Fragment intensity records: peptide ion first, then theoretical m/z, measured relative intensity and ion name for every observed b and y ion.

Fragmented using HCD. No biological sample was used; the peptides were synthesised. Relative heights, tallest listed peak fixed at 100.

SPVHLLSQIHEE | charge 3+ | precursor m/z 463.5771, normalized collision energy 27
148.060 11 y1
185.092 13 b2
211.113 3 b4 2+
264.127 2 y4 2+
267.655 16 b5 2+
277.103 5 y2
284.160 2 b3
324.197 21 b6 2+
328.156 3 y5 2+
367.713 8 b7 2+
371.672 12 y6 2+
414.162 54 y3
421.219 43 b4
428.214 4 y7 2+
484.756 2 y8 2+
527.246 45 y4
534.303 63 b5
553.285 40 y9 2+
556.814 4 b10 2+
602.820 42 y10 2+
621.336 3 b11 2+
647.388 17 b6
651.346 54 y11 2+
655.305 22 y5
734.420 5 b7
742.337 100 y6
855.421 23 y7
862.478 4 b8
968.505 17 y8
975.562 4 b9
1105.564 2 y9

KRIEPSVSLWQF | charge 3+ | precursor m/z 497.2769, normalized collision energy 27
166.086 100 y1
294.145 5 y2
449.261 11 b8 2+
505.803 23 b9 2+
527.330 4 b4
598.843 21 b10 2+
662.872 16 b11 2+
897.515 6 b8
1010.599 16 b9
1196.679 2 b10

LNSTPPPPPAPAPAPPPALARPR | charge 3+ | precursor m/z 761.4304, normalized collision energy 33
175.119 7 y1
228.134 3 b2
272.172 4 y2
315.166 18 b3
390.746 4 y7 2+
416.214 17 b4
439.272 12 y8 2+
487.798 42 y9 2+
513.267 1 b5
571.843 12 y11 2+
610.320 2 b6
655.888 16 y13 2+
691.407 3 y14 2+
739.933 20 y15 2+
780.484 13 y7
788.460 54 y16 2+
836.986 100 y17 2+
877.537 13 y8
885.512 82 y18 2+
934.039 92 y19 2+
974.589 8 y9
984.562 9 y20 2+
1142.679 3 y11
1310.769 4 y13
1478.859 2 y15
1575.912 3 y16

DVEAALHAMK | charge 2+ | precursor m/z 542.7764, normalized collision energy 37
147.113 24 y1
215.103 100 b2
278.153 18 y2
300.170 3 y5 2+
335.689 4 y6 2+
344.145 34 b3
349.190 40 y3
371.207 5 y7 2+
404.203 1 b8 2+
415.182 12 b4
435.729 3 y8 2+
485.263 2 y9 2+
486.249 72 y4
599.333 28 y5
670.370 40 y6
736.362 4 b7
741.408 60 y7
807.400 4 b8
870.450 63 y8
938.440 1 b9
969.519 1 y9

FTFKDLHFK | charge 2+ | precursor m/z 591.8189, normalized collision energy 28
147.113 41 y1
249.123 47 b2
294.181 56 y2
394.227 7 y6 2+
431.240 28 y3
445.232 38 b7 2+
467.761 77 y7 2+
518.285 88 y8 2+
544.324 32 y4
639.314 29 b5
659.351 66 y5
752.398 14 b6
787.446 69 y6
889.457 59 b7
934.515 100 y7
1035.562 15 y8
1036.525 25 b8

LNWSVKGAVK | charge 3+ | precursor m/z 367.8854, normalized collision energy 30
147.113 100 y1
159.113 10 y3 2+
228.134 23 b2
246.181 12 y2
344.721 13 y7 2+
374.240 33 y4
437.761 63 y8 2+
494.782 100 y9 2+
502.335 21 y5
601.403 23 y6
688.435 63 y7

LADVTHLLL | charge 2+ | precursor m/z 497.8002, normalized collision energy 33
132.102 33 y1
185.128 81 b2
245.186 17 y2
300.155 40 b3
319.169 10 b6 2+
375.711 8 b7 2+
495.329 30 y4
596.377 21 y5
637.330 100 b6
695.445 13 y6
750.414 86 b7
810.472 55 y7
863.499 16 b8
881.509 46 y8

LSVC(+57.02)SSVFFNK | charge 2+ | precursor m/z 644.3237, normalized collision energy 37
147.113 24 y1
201.123 74 b2
261.156 83 y2
300.192 5 b3
408.224 84 y3
494.731 8 y8 2+
555.293 100 y4
654.361 21 y5
733.355 1 b7
741.393 37 y6
828.425 72 y7
988.456 82 y8
1087.524 16 y9
1174.556 17 y10

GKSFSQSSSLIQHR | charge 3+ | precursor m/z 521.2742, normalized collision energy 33
175.119 48 y1
186.124 59 b2
273.156 12 b3
277.164 23 y4 2+
312.178 37 y2
333.706 6 y5 2+
377.222 10 y6 2+
405.193 7 b8 2+
420.738 8 y7 2+
440.236 95 y3
464.254 15 y8 2+
507.256 7 b5
553.320 100 y4
571.799 35 y10 2+
635.315 8 b6
645.333 17 y11 2+
666.405 30 y5
688.849 76 y12 2+
694.352 9 b13 2+
753.437 51 y6
840.469 38 y7
896.411 15 b9
927.501 48 y8
1009.495 9 b10
1142.591 9 y10

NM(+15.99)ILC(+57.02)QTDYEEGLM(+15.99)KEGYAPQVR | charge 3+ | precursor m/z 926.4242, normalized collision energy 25
175.119 4 y1
262.086 100 b2
375.170 68 b3
488.254 26 b4
499.299 13 y4
524.283 4 y9 2+
570.336 7 y5
597.800 4 y10 2+
648.284 6 b5
654.342 1 y11 2+
682.853 8 y12 2+
733.399 3 y6
747.375 7 y13 2+
776.343 3 b6
790.421 11 y7
811.896 3 y14 2+
877.391 3 b7
893.427 15 y15 2+
919.463 10 y8
950.941 14 y16 2+
992.418 2 b8
1001.465 30 y17 2+
1047.558 3 y9
1065.494 27 y18 2+
1145.509 74 y19 2+
1202.051 73 y20 2+
1258.593 48 y21 2+
1364.699 2 y12